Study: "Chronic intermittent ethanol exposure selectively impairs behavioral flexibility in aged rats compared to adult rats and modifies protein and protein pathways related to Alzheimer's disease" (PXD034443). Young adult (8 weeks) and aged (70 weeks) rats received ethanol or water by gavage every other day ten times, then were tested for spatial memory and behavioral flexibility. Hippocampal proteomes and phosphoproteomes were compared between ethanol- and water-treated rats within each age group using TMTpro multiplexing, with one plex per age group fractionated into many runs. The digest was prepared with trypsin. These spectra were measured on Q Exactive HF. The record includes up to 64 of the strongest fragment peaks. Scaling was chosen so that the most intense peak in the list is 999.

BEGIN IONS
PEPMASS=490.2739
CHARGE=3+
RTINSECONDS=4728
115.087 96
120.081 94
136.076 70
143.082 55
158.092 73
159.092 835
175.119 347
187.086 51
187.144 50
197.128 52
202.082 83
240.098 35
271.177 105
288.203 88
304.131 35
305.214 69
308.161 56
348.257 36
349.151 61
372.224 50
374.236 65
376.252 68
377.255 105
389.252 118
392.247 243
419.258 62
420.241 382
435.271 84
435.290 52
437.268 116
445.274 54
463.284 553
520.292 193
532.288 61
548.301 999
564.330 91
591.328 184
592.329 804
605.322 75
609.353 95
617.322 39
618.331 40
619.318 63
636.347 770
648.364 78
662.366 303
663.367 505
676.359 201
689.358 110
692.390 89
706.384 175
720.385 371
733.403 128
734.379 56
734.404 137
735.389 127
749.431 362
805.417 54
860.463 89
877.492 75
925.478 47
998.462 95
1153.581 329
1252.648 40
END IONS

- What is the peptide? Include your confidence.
  (tmtpro)-SAEQLSNFLR (confident)

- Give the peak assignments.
  592.33 = b3; 636.35 = y5; 463.28 = b2; 720.39 = b4; 749.43 = y6; 175.12 = y1; 392.25 = b1; 271.18 = y2-NH3; 120.08 = imm. F; 564.33 = a3; 860.46 = y7-NH3; 692.39 = a4; 288.20 = y2; 435.27 = y3; 202.08 = int. SN; 877.49 = y7; 158.09 = y1-NH3; 305.21 = whole tag; 619.32 = y5-NH3; 349.15 = int. SNF; 532.29 = y4-NH3; 445.27 = b2-H2O; 435.29 = a2; 618.33 = y5-H2O
Probable co-eluting peptide: (tmtpro)-DQWAAAMTLR/3 at m/z 489.60, with 389.25 = y3; 520.29 = y4; 548.30 = b2; 591.33 = y5; 662.37 = y6; 733.40 = y7; 734.38 = b3; 805.42 = b4